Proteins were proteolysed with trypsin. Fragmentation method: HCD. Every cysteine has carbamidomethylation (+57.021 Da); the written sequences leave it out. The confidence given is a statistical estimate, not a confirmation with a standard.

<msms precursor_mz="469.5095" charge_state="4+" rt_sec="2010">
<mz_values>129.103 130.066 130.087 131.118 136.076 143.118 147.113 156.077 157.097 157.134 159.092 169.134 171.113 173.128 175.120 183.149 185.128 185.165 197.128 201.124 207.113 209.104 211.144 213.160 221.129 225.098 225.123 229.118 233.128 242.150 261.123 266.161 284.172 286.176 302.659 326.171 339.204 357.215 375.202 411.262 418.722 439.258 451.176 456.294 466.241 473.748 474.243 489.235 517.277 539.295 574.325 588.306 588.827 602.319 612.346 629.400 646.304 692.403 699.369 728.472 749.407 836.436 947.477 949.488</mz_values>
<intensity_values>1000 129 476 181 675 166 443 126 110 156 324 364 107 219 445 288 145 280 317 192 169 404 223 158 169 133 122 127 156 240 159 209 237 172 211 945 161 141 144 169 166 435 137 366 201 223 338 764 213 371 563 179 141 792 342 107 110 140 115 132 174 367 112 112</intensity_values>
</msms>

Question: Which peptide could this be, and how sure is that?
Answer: YPLDLPVLQSHGASLHK (very high)

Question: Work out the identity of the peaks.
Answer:
ion	m/z
y1-H2O	129.103
y1-NH3	130.087
imm(Y)	136.076
y1	147.113
a2	233.128
b2	261.123
y2-H2O	266.161
y2	284.172
int PLD	326.171
y8++	418.722
int PLDL	439.258
int LQSH	466.241
y9-H2O++	473.748
y9-NH3++	474.243
b4	489.235
y10++	539.295
a5	574.325
y11++	588.827
b5	602.319
y6	612.346
b6	699.369
y7	749.407
y8	836.436
y9-NH3	947.477